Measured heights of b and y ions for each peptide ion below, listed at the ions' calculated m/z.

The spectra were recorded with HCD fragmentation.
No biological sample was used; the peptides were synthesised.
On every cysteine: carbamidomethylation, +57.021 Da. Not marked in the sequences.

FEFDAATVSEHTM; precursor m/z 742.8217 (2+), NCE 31
150.058,2 <y1>
251.106,4 <y2>
277.118,100 <b2>
388.165,28 <y3>
424.187,8 <b3>
517.208,5 <y4>
539.214,9 <b4>
604.240,37 <y5>
610.251,5 <b5>
681.288,3 <b6>
703.308,17 <y6>
804.356,35 <y7>
875.393,32 <y8>
946.430,23 <y9>
1061.457,27 <y10>
1208.525,38 <y11>
1337.568,2 <y12>

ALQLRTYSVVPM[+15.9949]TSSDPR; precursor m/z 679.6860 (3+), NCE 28
175.119,1 <y1>
272.172,100 <y2>
313.187,1 <b3>
453.703,27 <y8++>
467.261,4 <b8++>
561.263,1 <y5>
662.310,7 <y6>
809.346,1 <y7>
906.399,51 <y8>
933.515,9 <b8>
1032.584,40 <b9>
1131.652,62 <b10>

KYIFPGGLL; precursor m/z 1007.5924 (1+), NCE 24
292.166,1 <b2>
405.250,2 <b3>
456.282,100 <y5>
552.318,77 <b4>
603.350,54 <y6>
649.371,7 <b5>
706.392,6 <b6>
716.434,11 <y7>
763.414,14 <b7>
876.498,59 <b8>
879.497,11 <y8>

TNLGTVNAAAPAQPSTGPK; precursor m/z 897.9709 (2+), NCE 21
216.098,5 <b2>
244.166,2 <y2>
301.187,2 <y3>
329.182,2 <b3>
386.203,2 <b4>
402.235,2 <y4>
487.251,6 <b5>
586.320,37 <y6>
700.362,5 <b7>
714.378,2 <y7>
733.884,4 <y16++>
771.400,12 <b8>
790.426,14 <y17++>
842.437,9 <b9>
882.468,100 <y9>
913.474,27 <b10>
953.505,43 <y10>
1024.542,34 <y11>
1095.579,13 <y12>
1209.622,38 <y13>
1308.691,8 <y14>
1409.738,2 <y15>
1466.760,4 <y16>

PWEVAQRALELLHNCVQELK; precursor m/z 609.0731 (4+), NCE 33
147.113,58 <y1>
260.197,49 <y2>
284.139,40 <b2>
389.239,4 <y3>
413.182,13 <b3>
514.253,27 <y8++>
515.284,4 <b13+++>
517.298,13 <y4>
553.298,6 <b14+++>
570.795,5 <y9++>
590.809,30 <b10++>
606.642,13 <b15+++>
616.366,5 <y5>
627.337,6 <y10++>
641.347,6 <y16+++>
647.351,20 <b11++>
674.370,23 <y17+++>
682.351,5 <b17+++>
717.384,100 <y18+++>
772.423,5 <b13++>
776.397,21 <y6>
779.411,85 <y19+++>
890.440,39 <y7>
909.459,6 <b15++>
961.517,9 <y16++>
1027.499,21 <y8>